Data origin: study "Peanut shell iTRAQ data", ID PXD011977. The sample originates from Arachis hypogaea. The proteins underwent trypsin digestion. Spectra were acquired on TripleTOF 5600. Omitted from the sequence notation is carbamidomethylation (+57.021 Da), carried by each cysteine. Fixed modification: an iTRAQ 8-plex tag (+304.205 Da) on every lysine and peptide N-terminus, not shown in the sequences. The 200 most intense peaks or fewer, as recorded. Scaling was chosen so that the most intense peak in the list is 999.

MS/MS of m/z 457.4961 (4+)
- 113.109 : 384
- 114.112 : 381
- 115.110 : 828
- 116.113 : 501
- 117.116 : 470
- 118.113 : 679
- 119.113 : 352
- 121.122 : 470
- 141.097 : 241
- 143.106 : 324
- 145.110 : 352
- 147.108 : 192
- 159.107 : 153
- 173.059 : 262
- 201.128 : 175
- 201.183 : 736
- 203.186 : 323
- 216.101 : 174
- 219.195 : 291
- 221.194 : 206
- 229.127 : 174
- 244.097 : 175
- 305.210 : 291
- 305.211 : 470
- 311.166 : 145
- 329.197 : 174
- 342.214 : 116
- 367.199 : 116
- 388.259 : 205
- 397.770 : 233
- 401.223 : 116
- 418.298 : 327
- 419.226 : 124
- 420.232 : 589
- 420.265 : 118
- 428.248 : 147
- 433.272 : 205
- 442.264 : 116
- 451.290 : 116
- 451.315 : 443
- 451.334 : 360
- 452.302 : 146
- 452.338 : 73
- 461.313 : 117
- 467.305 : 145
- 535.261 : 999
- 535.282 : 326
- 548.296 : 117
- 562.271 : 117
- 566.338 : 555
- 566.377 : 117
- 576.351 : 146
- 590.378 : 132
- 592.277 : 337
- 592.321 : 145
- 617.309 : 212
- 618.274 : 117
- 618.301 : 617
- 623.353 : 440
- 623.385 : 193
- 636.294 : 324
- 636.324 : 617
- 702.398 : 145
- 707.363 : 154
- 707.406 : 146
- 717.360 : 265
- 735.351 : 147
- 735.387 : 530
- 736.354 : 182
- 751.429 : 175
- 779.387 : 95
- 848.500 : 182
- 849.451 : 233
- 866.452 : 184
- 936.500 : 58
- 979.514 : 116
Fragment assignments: 451.315 y1 +K, 566.338 y2 +D, 623.353 y3 +G, 751.429 y5 +GA, 866.452 y6 +D, 979.514 y7 +L, 420.232 b1 +D, 535.261 b2 +D, 636.324 b3 +T, 735.387 b4 +V, 618.301 b3-H2O, 717.360 b4-H2O, 305.211 cleaved tag, 113.109 reporter ion, 114.112 reporter ion, 115.110 reporter ion, 116.113 reporter ion, 117.116 reporter ion, 118.113 reporter ion, 119.113 reporter ion, 121.122 reporter ion
Assignment: DDTVILDGAGDK 99%
PTMs: only the fixed ones; Formula: C64[13C]14H131N19[15N]2O28; Monoisotopic mass: 1825.9883 Da; Error: -18.0 ppm; Intensity explained: 48%; Bonds covered: 10 of 11; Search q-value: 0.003